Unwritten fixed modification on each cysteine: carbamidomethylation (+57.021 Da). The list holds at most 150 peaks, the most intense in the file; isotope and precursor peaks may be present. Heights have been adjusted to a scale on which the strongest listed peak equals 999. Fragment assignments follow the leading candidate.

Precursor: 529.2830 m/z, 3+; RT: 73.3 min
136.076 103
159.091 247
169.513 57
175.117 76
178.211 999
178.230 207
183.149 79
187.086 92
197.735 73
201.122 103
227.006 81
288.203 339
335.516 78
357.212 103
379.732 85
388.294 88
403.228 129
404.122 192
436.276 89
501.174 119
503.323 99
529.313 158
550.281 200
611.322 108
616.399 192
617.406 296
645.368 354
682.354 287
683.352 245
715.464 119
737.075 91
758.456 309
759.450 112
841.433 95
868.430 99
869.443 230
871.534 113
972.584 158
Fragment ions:
y1: 175.117
y2: 288.203
y5 2+: 379.732
y3: 403.228
b3: 404.122
y6 2+: 436.276
b4: 501.174
y4: 645.368
y5: 758.456
y6: 871.534
y7: 972.584
Interpretation: CDQPLTLLK[+114.0429]DIR
ID confidence: 0.99
Chemical formula: C67H116N20O22S
Calculated monoisotopic mass: 1584.8294 Da
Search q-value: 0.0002
Source protein: Protein-L-histidine N-pros-methyltransferase (METTL9, Q9H1A3)
Protein's organism: Homo sapiens
Observed mass: 1584.827 Da

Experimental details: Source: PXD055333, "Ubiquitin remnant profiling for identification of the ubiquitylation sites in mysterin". Species: Homo sapiens. The sample: strain: HEK293T; material: cells; genotype: mysterin ATPase mutant (K2426A/K2775A) overexpression; extract: K-ε-GG ubiquitin remnant peptide enrichment. Proteins were subjected to digestion with trypsin. For these measurements the instrument was Orbitrap Fusion Lumos and fragmentation was done by HCD.